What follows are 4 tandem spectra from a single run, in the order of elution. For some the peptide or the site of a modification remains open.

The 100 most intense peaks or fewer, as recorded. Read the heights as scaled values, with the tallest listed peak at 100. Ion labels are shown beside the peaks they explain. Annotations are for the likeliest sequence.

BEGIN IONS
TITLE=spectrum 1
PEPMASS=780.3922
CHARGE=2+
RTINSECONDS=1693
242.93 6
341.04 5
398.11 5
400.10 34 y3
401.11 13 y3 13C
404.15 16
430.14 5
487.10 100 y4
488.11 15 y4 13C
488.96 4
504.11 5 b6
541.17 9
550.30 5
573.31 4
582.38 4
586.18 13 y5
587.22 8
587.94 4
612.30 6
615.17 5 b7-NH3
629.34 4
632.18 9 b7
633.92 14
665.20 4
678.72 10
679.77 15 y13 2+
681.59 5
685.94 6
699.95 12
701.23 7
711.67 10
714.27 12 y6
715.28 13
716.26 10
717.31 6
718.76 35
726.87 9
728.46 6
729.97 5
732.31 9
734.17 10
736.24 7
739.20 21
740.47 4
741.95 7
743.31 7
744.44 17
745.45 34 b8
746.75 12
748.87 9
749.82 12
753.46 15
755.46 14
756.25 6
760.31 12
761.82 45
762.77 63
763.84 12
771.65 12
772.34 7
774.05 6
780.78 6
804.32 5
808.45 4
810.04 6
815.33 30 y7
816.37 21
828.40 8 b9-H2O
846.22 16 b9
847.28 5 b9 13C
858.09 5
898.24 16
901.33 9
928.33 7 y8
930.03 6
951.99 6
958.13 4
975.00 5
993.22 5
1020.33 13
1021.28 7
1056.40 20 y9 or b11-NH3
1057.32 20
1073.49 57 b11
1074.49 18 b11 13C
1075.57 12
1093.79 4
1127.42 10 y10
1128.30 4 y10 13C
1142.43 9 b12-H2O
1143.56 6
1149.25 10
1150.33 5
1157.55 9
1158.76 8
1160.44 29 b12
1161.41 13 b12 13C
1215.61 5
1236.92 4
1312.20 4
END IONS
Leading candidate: (cam)-GSGSSAQITQVSPQR (prob. 0.70)

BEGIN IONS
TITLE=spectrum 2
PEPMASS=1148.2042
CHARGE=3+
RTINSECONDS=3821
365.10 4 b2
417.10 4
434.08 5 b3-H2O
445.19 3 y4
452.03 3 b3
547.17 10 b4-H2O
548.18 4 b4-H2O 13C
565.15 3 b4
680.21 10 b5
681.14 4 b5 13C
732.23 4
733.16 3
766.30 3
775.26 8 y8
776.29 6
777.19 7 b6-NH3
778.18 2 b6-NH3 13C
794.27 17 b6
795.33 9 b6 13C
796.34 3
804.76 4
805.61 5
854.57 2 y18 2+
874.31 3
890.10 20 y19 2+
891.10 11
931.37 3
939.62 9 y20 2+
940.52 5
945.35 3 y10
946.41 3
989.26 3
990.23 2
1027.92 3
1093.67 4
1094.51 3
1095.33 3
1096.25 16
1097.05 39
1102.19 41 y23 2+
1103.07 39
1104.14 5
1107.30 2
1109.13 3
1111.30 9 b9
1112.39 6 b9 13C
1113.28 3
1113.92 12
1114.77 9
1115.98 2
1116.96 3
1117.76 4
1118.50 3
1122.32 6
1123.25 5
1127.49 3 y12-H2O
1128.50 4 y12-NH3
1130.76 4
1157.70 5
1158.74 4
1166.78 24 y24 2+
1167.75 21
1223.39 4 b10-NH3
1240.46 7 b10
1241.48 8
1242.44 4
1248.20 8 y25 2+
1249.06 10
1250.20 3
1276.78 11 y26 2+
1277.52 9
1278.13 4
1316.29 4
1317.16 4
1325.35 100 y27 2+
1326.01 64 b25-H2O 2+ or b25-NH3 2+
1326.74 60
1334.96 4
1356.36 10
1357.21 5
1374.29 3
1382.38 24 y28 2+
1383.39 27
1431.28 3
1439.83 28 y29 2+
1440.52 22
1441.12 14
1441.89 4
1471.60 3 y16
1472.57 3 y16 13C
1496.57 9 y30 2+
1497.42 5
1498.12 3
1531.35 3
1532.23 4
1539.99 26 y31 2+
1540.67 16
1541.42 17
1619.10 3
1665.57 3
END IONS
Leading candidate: (cam)-C(cam)FSIDNPGYEPEVVAVHPGGDTVAVGGTDGNVR (prob. 0.75)

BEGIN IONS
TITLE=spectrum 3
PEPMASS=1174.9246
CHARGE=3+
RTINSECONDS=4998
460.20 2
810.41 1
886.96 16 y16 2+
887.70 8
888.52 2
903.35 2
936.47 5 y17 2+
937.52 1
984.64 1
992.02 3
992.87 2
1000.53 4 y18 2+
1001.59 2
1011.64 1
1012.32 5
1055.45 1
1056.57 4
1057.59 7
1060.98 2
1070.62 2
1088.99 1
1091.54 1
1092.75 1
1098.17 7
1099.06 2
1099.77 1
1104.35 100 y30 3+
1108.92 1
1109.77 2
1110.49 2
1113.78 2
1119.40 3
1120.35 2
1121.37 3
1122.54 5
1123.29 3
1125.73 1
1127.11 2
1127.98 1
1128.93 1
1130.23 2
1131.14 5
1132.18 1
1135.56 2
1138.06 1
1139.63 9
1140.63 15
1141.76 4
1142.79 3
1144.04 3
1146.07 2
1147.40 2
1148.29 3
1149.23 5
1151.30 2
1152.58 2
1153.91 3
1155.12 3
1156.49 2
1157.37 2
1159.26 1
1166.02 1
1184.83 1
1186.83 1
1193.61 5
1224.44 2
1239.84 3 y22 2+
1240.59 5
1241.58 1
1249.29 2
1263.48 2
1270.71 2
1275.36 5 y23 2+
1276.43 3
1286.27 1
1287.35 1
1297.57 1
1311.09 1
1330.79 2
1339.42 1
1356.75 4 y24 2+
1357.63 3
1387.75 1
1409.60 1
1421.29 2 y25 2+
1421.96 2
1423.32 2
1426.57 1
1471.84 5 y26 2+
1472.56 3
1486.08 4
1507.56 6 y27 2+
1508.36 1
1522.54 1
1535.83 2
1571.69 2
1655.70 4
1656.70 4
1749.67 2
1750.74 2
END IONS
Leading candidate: VLPAQATEYAFAFIQVPQDEDARTDAVDSVVR isolated at M+1 (prob. 0.90)
Order taken from the database: V1-L2, P3-Q5, F11-I14, P17-R32

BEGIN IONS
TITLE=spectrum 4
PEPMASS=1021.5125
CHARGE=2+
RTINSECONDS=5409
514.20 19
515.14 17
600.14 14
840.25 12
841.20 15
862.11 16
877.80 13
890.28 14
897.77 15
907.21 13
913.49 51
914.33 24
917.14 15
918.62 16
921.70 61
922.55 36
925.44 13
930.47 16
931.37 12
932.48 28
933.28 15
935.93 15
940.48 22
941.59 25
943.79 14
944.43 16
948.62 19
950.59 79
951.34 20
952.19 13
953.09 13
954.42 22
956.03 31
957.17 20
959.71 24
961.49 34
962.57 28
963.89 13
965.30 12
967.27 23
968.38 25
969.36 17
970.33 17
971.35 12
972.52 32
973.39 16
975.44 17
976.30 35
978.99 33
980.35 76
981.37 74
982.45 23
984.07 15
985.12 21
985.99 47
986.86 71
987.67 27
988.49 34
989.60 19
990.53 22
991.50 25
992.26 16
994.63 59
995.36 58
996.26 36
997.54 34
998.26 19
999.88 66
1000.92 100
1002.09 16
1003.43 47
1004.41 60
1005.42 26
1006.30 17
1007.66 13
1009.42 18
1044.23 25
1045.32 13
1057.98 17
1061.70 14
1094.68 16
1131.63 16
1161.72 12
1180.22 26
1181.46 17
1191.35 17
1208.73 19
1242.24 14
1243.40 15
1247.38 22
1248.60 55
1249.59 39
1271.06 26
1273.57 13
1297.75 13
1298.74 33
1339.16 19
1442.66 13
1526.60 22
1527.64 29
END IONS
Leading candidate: unidentified

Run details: Proteins were subjected to digestion with trypsin. The peptide ions were fragmented by CID. The fragment scans are low resolution (about ±0.5 m/z).